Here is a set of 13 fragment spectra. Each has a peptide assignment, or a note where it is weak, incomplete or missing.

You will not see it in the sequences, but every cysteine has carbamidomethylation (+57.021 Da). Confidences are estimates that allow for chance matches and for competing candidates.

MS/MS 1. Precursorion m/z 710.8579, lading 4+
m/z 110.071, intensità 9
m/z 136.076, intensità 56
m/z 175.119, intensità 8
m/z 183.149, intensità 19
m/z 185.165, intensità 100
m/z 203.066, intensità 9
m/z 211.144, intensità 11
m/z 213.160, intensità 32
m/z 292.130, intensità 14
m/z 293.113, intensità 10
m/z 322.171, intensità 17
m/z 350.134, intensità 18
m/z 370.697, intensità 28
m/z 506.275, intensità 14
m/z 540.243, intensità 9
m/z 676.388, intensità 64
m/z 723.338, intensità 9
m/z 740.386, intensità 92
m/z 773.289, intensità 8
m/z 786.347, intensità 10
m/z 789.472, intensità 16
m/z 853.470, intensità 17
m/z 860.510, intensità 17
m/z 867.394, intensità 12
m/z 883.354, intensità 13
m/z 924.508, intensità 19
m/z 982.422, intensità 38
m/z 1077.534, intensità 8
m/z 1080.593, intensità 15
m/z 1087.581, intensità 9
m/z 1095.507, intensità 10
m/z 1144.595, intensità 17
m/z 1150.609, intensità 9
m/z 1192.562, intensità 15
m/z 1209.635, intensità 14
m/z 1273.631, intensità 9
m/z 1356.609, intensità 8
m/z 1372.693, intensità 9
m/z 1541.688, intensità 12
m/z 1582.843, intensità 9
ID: VLDSGDGVTHNVPIYEGYALPHAIM[+15.9949]R
Est. probability: 0.90
Alternative assignments: none close
Modifications: oxidation on M25; Precursor error: +2.2 ppm; Bond coverage: 11 of 25
Interpreted peaks:
110.071: imm. H
136.076: imm. Y
175.119: y1
183.149: internal PI-28
185.165: a2
203.066: internal DS
211.144: internal PI
213.160: b2
292.130: internal GYA
293.113: internal YE
322.171: y5(2+)
350.134: internal YEG
370.697: y6(2+)
506.275: y4
676.388: y6-64
723.338: internal PIYEGY
740.386: y6
789.472: y7-64
853.470: y7
860.510: y8-64
924.508: y8
1080.593: y10-64
1087.581: y9
1095.507: b11
1144.595: y10
1209.635: y11-64
1273.631: y11
1372.693: y12-64
1582.843: y14-64

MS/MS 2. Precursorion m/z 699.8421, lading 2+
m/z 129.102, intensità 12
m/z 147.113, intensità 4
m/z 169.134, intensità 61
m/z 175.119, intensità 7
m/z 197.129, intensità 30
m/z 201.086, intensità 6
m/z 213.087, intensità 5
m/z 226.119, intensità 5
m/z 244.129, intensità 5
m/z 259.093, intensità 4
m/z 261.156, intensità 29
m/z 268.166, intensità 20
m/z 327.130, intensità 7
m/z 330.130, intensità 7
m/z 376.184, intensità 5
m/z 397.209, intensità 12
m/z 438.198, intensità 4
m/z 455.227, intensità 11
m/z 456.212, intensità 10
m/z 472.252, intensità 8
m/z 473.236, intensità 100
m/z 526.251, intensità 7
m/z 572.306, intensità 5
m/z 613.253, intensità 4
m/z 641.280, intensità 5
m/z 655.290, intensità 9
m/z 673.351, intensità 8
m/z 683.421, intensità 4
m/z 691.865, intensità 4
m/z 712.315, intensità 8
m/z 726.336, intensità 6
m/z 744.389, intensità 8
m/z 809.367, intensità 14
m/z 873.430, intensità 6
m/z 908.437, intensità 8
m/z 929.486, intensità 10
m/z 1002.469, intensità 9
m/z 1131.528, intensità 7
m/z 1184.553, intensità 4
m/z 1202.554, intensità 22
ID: PVAEEEATVPN[+0.9840]NK
Est. probability: 0.95
Alternative assignments: none close
Modifications: deamidation on N11; Precursor error: +1.6 ppm; Bond coverage: 11 of 12
Interpreted peaks:
129.102: y1-18
147.113: y1
169.134: a2
197.129: b2
201.086: internal AE
213.087: internal PN[+0.9840]
244.129: y2-17
259.093: internal EE
261.156: y2
268.166: b3
327.130: internal PN[+0.9840]N
330.130: internal AEE
376.184: y3
397.209: b4
455.227: y4-18
456.212: y4-17
473.236: y4
526.251: b5
572.306: y5
655.290: b6
673.351: y6
726.336: b7
744.389: y7
809.367: b8-18
873.430: y8
908.437: b9-18
1002.469: y9
1184.553: y11-18
1202.554: y11

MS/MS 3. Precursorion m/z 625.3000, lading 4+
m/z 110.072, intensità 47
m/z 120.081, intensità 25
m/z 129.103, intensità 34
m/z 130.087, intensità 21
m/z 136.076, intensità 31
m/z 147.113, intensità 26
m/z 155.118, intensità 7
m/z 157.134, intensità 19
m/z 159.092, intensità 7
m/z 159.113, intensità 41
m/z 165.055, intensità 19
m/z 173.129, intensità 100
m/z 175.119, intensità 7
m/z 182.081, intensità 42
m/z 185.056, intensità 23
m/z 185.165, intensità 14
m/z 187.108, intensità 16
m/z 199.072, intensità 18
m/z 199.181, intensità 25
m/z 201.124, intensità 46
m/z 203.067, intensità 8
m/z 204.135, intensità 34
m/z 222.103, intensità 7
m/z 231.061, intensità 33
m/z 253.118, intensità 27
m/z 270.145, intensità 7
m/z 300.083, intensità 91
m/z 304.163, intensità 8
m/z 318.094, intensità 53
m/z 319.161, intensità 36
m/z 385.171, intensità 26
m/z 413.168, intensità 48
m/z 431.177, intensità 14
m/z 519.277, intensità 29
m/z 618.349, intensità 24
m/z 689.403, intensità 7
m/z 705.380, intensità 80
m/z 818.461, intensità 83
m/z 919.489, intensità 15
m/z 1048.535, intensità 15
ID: DIFGEDCVSVKDDSILSVTVDGK
Est. probability: 0.90
Alternative assignments: none close
Modifications: only the fixed ones; Precursor error: -7.4 ppm; Bond coverage: 7 of 22
Interpreted peaks:
120.081: imm. F
129.103: y1-18
130.087: y1-17
147.113: y1
187.108: y2-17
201.124: a2
204.135: y2
300.083: internal DDS-18
318.094: internal DDS
319.161: y3
431.177: internal DDSI
519.277: y5
618.349: y6
705.380: y7
818.461: y8

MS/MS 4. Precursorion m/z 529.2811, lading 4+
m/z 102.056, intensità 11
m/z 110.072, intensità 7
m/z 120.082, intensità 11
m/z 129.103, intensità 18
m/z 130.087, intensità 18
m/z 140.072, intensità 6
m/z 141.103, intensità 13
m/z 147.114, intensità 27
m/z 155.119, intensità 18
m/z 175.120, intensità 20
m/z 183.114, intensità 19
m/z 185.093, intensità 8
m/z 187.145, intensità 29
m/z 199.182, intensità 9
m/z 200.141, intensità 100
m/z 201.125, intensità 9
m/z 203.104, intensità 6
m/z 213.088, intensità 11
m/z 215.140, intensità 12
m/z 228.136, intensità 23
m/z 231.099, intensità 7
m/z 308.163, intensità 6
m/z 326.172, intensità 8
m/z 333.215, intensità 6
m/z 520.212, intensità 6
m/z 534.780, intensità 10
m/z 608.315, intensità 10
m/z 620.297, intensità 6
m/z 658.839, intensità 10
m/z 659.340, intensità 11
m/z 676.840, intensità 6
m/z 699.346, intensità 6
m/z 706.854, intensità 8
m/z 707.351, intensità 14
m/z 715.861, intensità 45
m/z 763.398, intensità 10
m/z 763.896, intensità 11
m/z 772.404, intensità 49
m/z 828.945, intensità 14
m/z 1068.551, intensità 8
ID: NIETIINTFHQYSVKLGH
Est. probability: 0.90
Alternative assignments: none close
Modifications: none; Precursor error: -0.2 ppm; Bond coverage: 7 of 17
Interpreted peaks:
102.056: imm. E
110.072: imm. H
120.082: imm. F
187.145: internal TI-28
200.141: a2
215.140: internal TI
228.136: b2
534.780: y9(2+)
608.315: y10(2+)
658.839: y11(2+)
659.340: y11(2+)+i
706.854: y12-18(2+)
707.351: y12-17(2+)
715.861: y12(2+)
763.398: y13-18(2+)
763.896: y13-17(2+)
772.404: y13(2+)
828.945: y14(2+)
1068.551: y9

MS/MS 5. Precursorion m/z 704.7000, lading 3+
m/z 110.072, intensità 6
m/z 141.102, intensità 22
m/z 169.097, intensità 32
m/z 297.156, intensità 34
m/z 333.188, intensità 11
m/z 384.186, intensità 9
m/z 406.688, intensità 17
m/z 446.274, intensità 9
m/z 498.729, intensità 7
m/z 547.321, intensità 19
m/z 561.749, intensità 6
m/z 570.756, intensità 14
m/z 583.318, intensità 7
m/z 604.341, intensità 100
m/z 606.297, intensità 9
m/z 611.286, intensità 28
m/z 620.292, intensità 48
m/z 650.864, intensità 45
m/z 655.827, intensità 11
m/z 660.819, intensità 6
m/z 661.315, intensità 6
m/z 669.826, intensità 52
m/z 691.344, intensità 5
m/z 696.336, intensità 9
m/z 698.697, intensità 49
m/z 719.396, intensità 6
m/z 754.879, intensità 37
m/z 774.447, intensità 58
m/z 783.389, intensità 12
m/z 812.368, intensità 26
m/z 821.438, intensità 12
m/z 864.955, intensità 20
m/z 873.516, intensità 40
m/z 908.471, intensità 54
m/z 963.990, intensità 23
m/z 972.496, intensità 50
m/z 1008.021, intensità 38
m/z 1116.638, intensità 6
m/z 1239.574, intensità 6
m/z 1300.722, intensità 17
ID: PAQSSGFHPSGSVVAVGTLTGR
Est. probability: 0.99
Alternative assignments: none close
Modifications: none; Precursor error: +1.0 ppm; Bond coverage: 15 of 21
Interpreted peaks:
110.072: imm. H
141.102: a2
169.097: b2
297.156: b3
333.188: y3
384.186: b4
406.688: b8(2+)
446.274: y4
498.729: b10(2+)
547.321: y5
561.749: b12-18(2+)
570.756: b12(2+)
604.341: y6
611.286: b13-18(2+)
620.292: b13(2+)
650.864: y14(2+)
660.819: b14-18(2+)
661.315: b14-17(2+)
669.826: b14(2+)
696.336: b15-18(2+)
698.697: precursor-18(3+)
719.396: y15(2+)
754.879: b16(2+)
774.447: y8
783.389: b17(2+)
812.368: b8
821.438: y17(2+)
864.955: y18(2+)
873.516: y9
908.471: y19(2+)
963.990: y20-17(2+)
972.496: y20(2+)
1008.021: y21(2+)
1116.638: y12
1239.574: b13
1300.722: y14

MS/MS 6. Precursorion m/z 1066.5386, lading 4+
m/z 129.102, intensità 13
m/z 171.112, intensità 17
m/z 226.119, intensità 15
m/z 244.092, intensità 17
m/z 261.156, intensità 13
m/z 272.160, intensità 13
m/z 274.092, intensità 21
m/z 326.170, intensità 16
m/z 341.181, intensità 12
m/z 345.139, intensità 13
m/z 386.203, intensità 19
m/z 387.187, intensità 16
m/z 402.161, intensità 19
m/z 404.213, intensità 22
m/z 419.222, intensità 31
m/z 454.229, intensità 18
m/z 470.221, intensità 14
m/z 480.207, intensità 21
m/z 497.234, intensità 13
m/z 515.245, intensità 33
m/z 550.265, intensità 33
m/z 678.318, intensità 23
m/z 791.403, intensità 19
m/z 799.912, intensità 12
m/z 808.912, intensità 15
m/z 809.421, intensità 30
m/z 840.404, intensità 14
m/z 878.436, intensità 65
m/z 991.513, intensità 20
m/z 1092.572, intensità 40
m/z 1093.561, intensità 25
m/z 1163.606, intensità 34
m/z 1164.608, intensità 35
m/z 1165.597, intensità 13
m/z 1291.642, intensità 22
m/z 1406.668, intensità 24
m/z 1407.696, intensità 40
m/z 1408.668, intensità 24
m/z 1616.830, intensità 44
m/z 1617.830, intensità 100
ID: [+42.0106]-SQQGMTAYGTRRHLYDPKLGTDQPLDQATISLQMGTNK
Est. probability: 0.90
Alternative assignments: none close
Modifications: acetylation on the N-terminus; Precursor error: +9.5 ppm; Bond coverage: 13 of 37
Interpreted peaks:
129.102: y1-18
171.112: internal LG
226.119: internal QP
244.092: internal DQ
261.156: y2
272.160: internal LGT
326.170: internal PLD
341.181: internal DPK
345.139: internal TDQ
387.187: internal LGTD
402.161: internal GTDQ
419.222: y4
454.229: internal DQPL
550.265: y5
678.318: y6
791.403: y7
799.912: y15-18(2+)
808.912: y15(2+)
840.404: b22(3+)
878.436: y8
991.513: y9
1092.572: y10
1163.606: y11
1164.608: y11+i
1291.642: y12
1406.668: y13
1616.830: y15

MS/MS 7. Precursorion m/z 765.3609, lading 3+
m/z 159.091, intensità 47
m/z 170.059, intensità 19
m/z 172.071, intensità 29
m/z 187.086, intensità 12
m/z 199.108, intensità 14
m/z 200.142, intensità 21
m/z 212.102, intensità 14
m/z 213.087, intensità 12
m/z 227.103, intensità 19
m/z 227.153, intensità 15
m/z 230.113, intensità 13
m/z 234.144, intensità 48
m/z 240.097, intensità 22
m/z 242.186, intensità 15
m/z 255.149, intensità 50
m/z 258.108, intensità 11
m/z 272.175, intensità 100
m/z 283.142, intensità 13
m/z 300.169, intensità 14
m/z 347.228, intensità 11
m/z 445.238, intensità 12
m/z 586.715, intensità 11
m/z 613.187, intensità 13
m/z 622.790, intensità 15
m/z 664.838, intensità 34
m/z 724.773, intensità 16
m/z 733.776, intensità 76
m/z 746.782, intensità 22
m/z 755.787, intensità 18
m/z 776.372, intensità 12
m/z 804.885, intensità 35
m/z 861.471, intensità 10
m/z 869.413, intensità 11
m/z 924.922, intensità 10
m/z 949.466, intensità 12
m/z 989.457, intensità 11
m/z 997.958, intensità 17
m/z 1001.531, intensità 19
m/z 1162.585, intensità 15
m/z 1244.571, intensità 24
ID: WIEQEGPEYWDRETQISK
Est. probability: 0.90
Alternative assignments: none close
Modifications: none; Precursor error: -1.9 ppm; Bond coverage: 8 of 17
Interpreted peaks:
159.091: imm. W
234.144: y2
272.175: a2
300.169: b2
347.228: y3
776.372: y12(2+)
804.885: y13(2+)
861.471: y7
869.413: y14(2+)
924.922: y15-17(2+)
997.958: y16(2+)
1162.585: y9

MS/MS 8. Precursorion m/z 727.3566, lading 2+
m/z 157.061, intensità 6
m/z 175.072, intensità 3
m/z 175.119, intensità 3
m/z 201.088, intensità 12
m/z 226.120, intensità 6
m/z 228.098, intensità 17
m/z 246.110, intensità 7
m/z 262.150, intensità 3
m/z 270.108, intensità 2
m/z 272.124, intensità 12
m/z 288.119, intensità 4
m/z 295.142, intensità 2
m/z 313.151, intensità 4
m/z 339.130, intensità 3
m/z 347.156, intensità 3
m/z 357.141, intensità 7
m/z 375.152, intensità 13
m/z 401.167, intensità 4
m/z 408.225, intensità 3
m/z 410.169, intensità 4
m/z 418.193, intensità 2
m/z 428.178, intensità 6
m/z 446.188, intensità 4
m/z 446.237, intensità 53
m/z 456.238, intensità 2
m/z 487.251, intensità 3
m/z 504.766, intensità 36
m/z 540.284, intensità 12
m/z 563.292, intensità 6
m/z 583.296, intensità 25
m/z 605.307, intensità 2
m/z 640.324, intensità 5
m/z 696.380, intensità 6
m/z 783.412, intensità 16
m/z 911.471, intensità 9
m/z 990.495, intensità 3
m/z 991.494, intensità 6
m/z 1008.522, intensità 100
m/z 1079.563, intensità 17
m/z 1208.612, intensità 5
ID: SSAEAPQSLHPSSR
Est. probability: 0.99
Alternative assignments: none close
Modifications: none; Precursor error: +2.0 ppm; Bond coverage: 11 of 13
Interpreted peaks:
157.061: b2-18
175.072: b2
175.119: y1
201.088: internal AE
226.120: internal PQ
228.098: b3-18
246.110: b3
262.150: y2
270.108: internal SAE-18
272.124: internal AEA
288.119: internal SAE
295.142: internal PQS-18
313.151: internal PQS
347.156: a4
357.141: b4-18
375.152: b4
418.193: a5
428.178: b5-18
446.188: b5
446.237: y4
456.238: y8(2+)
504.766: y9(2+)
540.284: y10(2+)
563.292: internal PQSLH
583.296: y5
640.324: y12(2+)
696.380: y6
783.412: y7
911.471: y8
991.494: y9-17
1008.522: y9
1079.563: y10
1208.612: y11

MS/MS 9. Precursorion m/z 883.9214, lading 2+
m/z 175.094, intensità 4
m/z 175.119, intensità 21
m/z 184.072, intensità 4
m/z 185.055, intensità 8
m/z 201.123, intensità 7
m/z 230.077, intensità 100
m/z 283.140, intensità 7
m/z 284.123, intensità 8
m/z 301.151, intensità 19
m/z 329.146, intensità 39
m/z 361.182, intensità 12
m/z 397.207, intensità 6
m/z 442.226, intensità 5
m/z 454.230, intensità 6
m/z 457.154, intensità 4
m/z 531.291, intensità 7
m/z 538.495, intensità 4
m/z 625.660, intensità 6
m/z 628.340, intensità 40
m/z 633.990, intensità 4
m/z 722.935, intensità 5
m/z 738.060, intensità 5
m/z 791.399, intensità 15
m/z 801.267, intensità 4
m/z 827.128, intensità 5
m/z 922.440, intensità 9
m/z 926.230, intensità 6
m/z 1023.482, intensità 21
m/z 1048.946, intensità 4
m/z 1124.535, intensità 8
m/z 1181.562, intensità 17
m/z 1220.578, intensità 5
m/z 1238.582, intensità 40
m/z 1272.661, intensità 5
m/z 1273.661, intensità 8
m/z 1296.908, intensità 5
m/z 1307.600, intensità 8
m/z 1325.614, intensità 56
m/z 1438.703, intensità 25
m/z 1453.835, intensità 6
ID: NN[+0.9840]VLSGGTTMYPGIADR
Est. probability: 0.65
Alternative assignments: N[+0.9840]NVLSGGTTMYPGIADR (0.35)
Too few site-determining ions to place the modification firmly.
Interpreted peaks (best match):
175.119: y1
201.123: internal LS
230.077: b2
301.151: a3
329.146: b3
361.182: y3
442.226: b4
454.230: internal PGIAD
531.291: y5
628.340: y6
791.399: y7
922.440: y8
1023.482: y9
1124.535: y10
1181.562: y11
1220.578: y12-18
1238.582: y12
1307.600: y13-18
1325.614: y13
1438.703: y14

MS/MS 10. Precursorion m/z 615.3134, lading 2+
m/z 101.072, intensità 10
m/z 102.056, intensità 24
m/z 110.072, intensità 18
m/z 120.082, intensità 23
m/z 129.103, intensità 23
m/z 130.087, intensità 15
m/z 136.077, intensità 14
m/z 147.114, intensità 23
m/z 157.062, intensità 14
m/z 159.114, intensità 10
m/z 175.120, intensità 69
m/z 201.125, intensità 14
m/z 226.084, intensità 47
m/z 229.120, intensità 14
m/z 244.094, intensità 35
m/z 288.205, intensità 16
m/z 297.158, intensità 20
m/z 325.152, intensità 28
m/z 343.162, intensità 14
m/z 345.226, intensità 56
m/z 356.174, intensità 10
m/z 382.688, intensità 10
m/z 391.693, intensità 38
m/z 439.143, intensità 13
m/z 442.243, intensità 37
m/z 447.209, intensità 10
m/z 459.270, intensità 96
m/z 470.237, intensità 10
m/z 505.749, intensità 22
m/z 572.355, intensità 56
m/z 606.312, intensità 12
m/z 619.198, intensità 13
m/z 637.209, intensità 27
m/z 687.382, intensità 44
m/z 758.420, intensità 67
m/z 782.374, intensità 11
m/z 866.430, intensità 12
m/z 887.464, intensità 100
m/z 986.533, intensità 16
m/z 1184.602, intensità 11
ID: Q[+0.9840]NVEADINGLR
Est. probability: 0.75
Alternative assignments: QN[+0.9840]VEADINGLR (0.25)
Too few site-determining ions to place the modification firmly.
Interpreted peaks (best match):
102.056: a1
175.120: y1
201.125: internal VE-28
226.084: b2-18
229.120: internal VE
244.094: b2
288.205: y2
325.152: b3-18
343.162: b3
345.226: y3
442.243: y4-17
459.270: y4
572.355: y5
606.312: precursor-18(2+)
687.382: y6
758.420: y7
887.464: y8
986.533: y9

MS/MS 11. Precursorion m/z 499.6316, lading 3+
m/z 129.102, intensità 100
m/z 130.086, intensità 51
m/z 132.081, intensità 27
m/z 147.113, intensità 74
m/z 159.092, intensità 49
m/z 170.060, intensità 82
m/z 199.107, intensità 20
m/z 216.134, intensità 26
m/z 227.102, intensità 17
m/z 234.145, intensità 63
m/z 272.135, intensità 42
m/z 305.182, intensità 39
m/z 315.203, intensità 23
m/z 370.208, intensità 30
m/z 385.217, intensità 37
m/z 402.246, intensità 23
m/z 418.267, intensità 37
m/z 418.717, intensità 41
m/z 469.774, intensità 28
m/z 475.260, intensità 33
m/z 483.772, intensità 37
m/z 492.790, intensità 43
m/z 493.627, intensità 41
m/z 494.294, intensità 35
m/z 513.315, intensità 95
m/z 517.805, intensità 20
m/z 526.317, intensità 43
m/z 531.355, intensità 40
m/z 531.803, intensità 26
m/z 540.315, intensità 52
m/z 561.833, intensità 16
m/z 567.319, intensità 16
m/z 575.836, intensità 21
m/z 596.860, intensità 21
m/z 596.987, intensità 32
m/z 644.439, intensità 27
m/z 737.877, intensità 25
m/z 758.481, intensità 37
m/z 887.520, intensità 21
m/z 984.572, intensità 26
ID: RDLKPENLLLASK
Est. probability: 0.99
Alternative assignments: none close
Modifications: none; Precursor error: +0.5 ppm; Bond coverage: 11 of 12
Interpreted peaks:
129.102: y1-18
130.086: y1-17
147.113: y1
199.107: internal PE-28
216.134: y2-18
227.102: internal PE
234.145: y2
272.135: b2
305.182: y3
370.208: b6(2+)
385.217: b3
418.267: y4
418.717: b7-17(2+)
475.260: b8-17(2+)
483.772: b8(2+)
492.790: y9(2+)
493.627: precursor-18(3+)
513.315: b4
531.355: y5
531.803: b9-17(2+)
540.315: b9(2+)
596.860: b10(2+)
644.439: y6
758.481: y7
887.520: y8
984.572: y9

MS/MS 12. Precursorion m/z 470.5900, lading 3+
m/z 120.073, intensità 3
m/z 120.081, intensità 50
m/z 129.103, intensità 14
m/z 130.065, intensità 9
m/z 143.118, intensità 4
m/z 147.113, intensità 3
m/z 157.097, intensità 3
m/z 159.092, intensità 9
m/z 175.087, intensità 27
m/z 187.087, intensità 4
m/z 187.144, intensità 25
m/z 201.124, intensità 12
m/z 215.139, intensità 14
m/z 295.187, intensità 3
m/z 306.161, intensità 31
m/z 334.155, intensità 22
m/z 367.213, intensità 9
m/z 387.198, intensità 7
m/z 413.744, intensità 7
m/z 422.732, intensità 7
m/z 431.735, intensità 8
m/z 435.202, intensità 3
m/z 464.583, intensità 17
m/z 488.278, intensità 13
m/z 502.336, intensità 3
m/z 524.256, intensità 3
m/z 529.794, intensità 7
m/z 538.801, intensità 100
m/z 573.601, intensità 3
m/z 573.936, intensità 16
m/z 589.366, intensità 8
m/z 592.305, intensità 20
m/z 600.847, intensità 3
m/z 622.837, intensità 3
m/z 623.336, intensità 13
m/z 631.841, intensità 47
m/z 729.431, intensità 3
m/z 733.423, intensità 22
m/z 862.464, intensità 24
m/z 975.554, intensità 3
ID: FWTLEGSSLNKK
Est. probability: 0.90
Alternative assignments: none close
Modifications: none; Precursor error: +9.3 ppm; Bond coverage: 8 of 11
Interpreted peaks:
120.081: imm. F
129.103: y1-18
147.113: y1
159.092: imm. W
187.144: internal TL-28
201.124: internal SL
215.139: internal TL
295.187: y5(2+)
306.161: a2
334.155: b2
367.213: y7(2+)
422.732: y8-18(2+)
431.735: y8(2+)
435.202: b3
464.583: precursor-18(3+)
488.278: y9(2+)
502.336: y4
529.794: y10-18(2+)
538.801: y10(2+)
589.366: y5
622.837: y11-18(2+)
631.841: y11(2+)
733.423: y7
862.464: y8
975.554: y9

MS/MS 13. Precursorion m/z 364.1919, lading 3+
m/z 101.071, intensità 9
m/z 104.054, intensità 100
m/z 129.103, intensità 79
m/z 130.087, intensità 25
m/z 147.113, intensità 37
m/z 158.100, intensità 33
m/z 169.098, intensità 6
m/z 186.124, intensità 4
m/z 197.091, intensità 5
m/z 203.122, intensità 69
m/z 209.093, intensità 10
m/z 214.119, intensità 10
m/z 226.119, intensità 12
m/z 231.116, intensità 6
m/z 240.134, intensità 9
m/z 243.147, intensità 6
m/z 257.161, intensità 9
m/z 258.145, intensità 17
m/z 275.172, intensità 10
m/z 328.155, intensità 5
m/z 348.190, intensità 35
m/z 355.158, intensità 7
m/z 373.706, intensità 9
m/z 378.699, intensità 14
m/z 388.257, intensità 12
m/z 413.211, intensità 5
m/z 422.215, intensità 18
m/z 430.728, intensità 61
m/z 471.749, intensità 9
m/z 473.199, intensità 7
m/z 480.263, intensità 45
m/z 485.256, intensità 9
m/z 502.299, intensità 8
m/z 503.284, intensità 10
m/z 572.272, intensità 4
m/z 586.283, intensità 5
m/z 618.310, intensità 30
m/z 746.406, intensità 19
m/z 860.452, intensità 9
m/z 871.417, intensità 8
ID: MVNKDDIQK
Est. probability: 0.99
Alternative assignments: none close
Modifications: none; Precursor error: +4.6 ppm; Bond coverage: 8 of 8
Interpreted peaks:
101.071: imm. Q
104.054: imm. M
129.103: y1-18
130.087: y1-17
147.113: y1
186.124: internal VN-28
203.122: a2
214.119: internal VN
231.116: b2
243.147: internal NK
257.161: y2-18
258.145: y2-17
275.172: y2
373.706: y6(2+)
388.257: y3
422.215: y7-17(2+)
430.728: y7(2+)
471.749: y8-17(2+)
473.199: internal NKDD
480.263: y8(2+)
503.284: y4
618.310: y5
746.406: y6
860.452: y7

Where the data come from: The specimen is from Homo sapiens. The technique used to fragment the peptides was HCD.